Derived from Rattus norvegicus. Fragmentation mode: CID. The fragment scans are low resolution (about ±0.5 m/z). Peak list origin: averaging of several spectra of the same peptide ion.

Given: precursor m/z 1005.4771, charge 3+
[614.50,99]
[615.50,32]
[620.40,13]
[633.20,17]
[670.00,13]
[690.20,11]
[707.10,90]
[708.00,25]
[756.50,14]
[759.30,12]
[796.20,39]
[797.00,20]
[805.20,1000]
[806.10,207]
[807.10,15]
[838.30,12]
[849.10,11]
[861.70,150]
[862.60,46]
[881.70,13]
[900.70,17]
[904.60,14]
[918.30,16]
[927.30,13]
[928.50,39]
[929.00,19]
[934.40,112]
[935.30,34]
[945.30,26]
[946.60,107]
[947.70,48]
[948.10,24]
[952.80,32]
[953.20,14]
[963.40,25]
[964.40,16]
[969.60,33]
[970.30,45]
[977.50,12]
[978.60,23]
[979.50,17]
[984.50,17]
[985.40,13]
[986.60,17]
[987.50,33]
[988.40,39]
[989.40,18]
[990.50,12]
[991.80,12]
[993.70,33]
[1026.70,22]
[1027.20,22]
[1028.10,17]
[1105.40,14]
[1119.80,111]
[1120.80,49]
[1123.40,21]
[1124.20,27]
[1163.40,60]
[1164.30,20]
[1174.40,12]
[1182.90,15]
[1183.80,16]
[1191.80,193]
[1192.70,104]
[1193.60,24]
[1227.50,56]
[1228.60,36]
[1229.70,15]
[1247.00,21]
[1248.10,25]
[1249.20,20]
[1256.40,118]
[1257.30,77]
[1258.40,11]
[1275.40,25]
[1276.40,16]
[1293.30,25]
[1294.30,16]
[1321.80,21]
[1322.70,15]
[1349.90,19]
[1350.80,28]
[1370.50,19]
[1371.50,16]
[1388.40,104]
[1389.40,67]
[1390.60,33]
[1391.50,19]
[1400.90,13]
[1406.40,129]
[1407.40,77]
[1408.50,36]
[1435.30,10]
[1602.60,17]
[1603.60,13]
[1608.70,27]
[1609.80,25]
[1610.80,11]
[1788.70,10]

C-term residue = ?
Lysine, i.e. K.

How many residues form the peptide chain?
The peptide has 28 residues.

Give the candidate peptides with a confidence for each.
1. VDTGMEGSWC[Carbamidomethyl]GLIPVGQPC[Carbamidomethyl]NHVTTTGLK, 99%

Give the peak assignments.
[(614.50, "y11++"), (707.10, "y13++"), (805.20, "y15++"), (861.70, "y16++"), (945.30, "b9-H2O+"), (946.60, "y18++"), (963.40, "b9+"), (964.40, "b9+ isotope"), (970.30, "y9+"), (1026.70, "y19++"), (1119.80, "y20++"), (1123.40, "b10+"), (1191.80, "y22++"), (1227.50, "y11+"), (1228.60, "y11+ isotope"), (1256.40, "y23++"), (1275.40, "b12-H2O+"), (1276.40, "b12-H2O+ isotope"), (1293.30, "b12+"), (1294.30, "b12+ isotope"), (1321.80, "y24++"), (1388.40, "b13-H2O+"), (1389.40, "b13-H2O+ isotope"), (1406.40, "b13+"), (1407.40, "b13+ isotope"), (1608.70, "y15+"), (1609.80, "y15+ isotope")]